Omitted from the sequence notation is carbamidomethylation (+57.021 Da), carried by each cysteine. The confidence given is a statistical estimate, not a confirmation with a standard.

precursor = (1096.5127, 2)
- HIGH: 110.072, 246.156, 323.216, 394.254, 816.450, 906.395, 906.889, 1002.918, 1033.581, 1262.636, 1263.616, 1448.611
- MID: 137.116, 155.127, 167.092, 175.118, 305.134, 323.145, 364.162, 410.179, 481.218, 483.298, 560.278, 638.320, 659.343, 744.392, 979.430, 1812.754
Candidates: {"MK[Label:13C(6)15N(2)]LPEHPEGGEPEDDEAPAK[Label:13C(6)15N(2)]": "good, 90%"}
Modified residues: a heavy SILAC label on K2 and a heavy SILAC label on K20
Monoisotopic mass: 2191.0074 Da
Bond coverage: 7 of 19
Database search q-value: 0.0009
Protein: Cell growth-regulating nucleolar protein (LYAR, Q9NX58)
Residues: 287-306
Taxon: Homo sapiens
Observed mass: 2191.011 Da
Order not fixed by the main ion series: M1-L3, P4-H6, P7-E11, P12-D14, D15-E16, P18-A19
Assignments:
110.072 imm H
323.216 y3
906.889 y17^2 isotope
906.395 y17^2
394.254 y4
1448.611 y14
364.162 int(PEH)
137.116 y1-18
979.430 y9
744.392 b6
155.127 y1
638.320 y6

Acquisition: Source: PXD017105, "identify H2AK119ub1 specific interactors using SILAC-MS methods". Species of origin: Homo sapiens. Recorded for this sample: strain: HEK293T; material: nuclear extract pull-down; extract: mononucleosome pull-down, in-gel digest; bait: H2AK119ub1 mononucleosome and unmodified H2A mononucleosome mixed. Protease for the digest: trypsin. MS/MS on Q Exactive, fragmentation by HCD.